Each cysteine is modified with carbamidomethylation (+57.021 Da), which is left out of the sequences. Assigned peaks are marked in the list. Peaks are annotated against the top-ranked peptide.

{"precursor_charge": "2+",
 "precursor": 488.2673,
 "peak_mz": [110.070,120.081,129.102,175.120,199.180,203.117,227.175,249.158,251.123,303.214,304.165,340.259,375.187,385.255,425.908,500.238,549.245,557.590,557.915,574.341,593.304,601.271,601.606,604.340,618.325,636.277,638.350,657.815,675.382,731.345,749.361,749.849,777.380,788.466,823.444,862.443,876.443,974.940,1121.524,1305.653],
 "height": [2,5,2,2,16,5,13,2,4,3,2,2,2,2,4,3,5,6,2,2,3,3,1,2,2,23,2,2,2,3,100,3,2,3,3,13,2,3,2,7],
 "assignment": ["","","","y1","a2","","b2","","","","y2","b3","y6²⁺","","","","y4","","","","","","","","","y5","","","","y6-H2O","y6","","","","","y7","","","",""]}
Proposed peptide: IILSNMER (firm, 99%)
Modified residues: none
Precursor error: -1.9 ppm
Source protein: Inositol monophosphatase 1 (IMPA1, O77591)
Position in protein: 174-181
Neutral mass: 974.520 Da
Residues the ladder does not order: N5-M6

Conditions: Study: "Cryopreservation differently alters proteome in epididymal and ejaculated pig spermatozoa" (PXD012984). Species sampled: Sus scrofa domesticus. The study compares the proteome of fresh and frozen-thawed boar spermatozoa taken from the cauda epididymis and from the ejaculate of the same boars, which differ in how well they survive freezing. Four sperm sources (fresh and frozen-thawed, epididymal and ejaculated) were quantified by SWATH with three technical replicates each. Sample details: material: spermatozoa. Enzyme used for proteolysis: trypsin. The instrument in this experiment was TripleTOF 5600.